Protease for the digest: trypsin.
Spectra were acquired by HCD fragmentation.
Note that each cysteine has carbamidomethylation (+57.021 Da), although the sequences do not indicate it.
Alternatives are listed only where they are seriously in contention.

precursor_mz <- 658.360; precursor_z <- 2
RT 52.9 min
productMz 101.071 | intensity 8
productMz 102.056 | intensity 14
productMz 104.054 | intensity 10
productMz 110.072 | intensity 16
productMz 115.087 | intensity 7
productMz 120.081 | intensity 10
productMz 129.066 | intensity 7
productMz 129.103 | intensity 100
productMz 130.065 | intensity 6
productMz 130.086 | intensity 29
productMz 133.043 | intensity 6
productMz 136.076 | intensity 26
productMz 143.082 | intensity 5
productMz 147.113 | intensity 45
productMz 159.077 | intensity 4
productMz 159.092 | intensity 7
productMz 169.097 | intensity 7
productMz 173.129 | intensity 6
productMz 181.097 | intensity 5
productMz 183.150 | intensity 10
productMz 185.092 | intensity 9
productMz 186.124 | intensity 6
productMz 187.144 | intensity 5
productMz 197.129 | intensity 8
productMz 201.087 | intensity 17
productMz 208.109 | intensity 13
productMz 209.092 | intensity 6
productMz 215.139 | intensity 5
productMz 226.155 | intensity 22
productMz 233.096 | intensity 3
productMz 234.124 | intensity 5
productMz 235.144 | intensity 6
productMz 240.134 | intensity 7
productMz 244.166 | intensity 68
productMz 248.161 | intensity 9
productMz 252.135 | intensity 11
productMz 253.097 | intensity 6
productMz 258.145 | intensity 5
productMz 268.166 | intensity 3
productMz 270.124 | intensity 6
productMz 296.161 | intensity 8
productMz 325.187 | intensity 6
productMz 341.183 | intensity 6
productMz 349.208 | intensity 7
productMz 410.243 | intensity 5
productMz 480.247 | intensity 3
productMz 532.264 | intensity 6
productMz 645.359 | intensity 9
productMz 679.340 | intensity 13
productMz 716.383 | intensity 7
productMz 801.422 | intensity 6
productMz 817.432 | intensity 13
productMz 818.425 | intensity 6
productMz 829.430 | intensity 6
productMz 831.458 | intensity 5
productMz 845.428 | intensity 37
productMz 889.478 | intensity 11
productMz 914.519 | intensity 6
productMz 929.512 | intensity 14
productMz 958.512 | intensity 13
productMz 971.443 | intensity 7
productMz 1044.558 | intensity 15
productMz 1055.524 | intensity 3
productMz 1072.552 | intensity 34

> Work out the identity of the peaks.
147.113 y_1; 244.166 y_2; 532.264 b_4; 716.383 b_6; 845.428 b_7; 958.512 b_8; 1072.552 b_9; 129.103 y_1-18; 130.086 y_1-17; 226.155 y_2-18; 341.183 y_3-17; 1055.524 b_9-17; 234.124 a_2; 817.432 a_7; 1044.558 a_9; 325.187 internal LNP; 102.056 immonium E; 120.081 immonium F

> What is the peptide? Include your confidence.
NFNRALELNPK [0.99]
Probable co-eluting peptide: QPAEPLGAAMTTK/2 at m/z 657.84, with 248.161 y_2; 349.208 y_3; 480.247 y_4; 679.340 y_7; 889.478 y_9